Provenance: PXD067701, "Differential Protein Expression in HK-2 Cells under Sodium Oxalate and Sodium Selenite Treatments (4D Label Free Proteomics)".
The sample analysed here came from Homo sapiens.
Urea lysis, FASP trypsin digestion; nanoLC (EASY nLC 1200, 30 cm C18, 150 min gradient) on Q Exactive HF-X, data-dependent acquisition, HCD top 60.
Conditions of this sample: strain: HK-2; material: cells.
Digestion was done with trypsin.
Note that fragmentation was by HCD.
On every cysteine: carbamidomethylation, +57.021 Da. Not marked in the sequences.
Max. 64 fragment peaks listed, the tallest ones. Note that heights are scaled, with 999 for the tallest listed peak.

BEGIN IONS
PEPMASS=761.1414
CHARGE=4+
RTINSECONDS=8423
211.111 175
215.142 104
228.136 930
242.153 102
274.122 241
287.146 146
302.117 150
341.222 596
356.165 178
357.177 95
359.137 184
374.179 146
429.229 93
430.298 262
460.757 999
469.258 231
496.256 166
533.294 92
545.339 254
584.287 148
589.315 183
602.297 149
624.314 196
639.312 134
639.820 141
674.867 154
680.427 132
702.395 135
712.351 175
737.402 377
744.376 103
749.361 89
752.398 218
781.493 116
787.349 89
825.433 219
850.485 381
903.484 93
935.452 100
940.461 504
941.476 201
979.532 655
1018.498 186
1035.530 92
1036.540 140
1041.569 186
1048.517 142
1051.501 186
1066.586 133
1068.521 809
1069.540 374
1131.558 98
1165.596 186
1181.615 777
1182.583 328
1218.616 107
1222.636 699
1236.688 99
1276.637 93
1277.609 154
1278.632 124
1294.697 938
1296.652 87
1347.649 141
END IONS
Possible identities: {"QLGLHPNWQFVDVYGMDPELLSMVPR": "tentative, 60%"}
What each peak is: y9 (1041.569), y5 (589.315), b10-H2O++ (602.297), y18++ (1048.517), y6 (702.395), b2 (242.153)